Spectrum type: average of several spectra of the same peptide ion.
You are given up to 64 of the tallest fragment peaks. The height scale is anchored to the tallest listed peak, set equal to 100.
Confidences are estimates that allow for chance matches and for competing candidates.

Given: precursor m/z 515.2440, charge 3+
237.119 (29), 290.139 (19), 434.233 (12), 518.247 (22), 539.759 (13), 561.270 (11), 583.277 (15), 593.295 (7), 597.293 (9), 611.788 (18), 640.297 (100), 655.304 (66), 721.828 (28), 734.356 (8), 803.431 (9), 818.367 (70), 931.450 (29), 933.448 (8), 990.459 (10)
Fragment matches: 237.119 = a2, 290.139 = y2, 518.247 = y4, 539.759 = y8^2, 561.270 = b10-H2O^2, 583.277 = y9^2, 611.788 = y10^2, 640.297 = y11^2, 655.304 = y5, 721.828 = y12^2, 818.367 = y6, 931.450 = y7
Peptide matches:
1. TYGGSFLYHLDDR | near certain, 99%
Modifications: none
Elemental formula: C70H98N18O22
Bonds covered: 10 of 12

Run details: In terms of species, the sample is from Zea mays. Fragmentation mode: CID.